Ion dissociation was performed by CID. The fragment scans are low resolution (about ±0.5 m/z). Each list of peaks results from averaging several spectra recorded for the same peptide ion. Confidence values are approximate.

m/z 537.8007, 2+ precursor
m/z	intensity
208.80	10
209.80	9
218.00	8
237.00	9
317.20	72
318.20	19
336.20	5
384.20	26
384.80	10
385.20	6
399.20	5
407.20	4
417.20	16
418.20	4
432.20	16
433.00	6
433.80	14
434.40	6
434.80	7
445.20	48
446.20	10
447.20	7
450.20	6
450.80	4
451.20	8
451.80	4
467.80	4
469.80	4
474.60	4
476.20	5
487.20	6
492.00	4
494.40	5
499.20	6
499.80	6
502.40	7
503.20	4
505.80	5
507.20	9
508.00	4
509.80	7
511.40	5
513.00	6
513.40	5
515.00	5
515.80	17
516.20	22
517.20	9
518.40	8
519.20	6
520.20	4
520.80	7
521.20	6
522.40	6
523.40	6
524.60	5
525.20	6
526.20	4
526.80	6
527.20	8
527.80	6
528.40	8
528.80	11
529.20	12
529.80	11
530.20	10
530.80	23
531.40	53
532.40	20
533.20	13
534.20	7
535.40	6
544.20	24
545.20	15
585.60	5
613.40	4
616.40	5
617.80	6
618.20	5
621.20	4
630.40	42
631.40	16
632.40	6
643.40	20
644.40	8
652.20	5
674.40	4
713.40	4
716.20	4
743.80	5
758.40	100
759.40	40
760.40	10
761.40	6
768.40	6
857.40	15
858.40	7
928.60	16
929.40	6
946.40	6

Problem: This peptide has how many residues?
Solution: Length: 10 residues.

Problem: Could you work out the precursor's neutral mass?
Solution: The m/z less the proton mass (1.00728), all multiplied by 2, is 1073.587 Da.

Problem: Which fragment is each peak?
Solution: y2 (218.00), y3 (317.20), y7^2 (384.20), a4 (417.20), y4 (432.20), y8^2 (433.80), b4 (445.20), b4 M+1 (446.20), y5-H2O (513.40), p-H2O^2 (528.80), y5 (531.40), y5 M+1 (532.40), b5 (544.20), y6-NH3 (613.40), y6 (630.40), y6 M+1 (631.40), b6 (643.40), b6 M+1 (644.40), b7 (758.40), b7 M+1 (759.40), b8 (857.40), b8 M+1 (858.40), b9 (928.60), b9 M+1 (929.40)

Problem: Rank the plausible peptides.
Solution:
1. Q[-17.0265]PVHVVDVAK, probability 99%

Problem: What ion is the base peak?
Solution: The peak at m/z 758.40 is assigned to b7, which represents the first 7 residues (QPVHVVD), charge 1+.

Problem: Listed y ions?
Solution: y2, y3, y4, y5, y6, y7 and y8.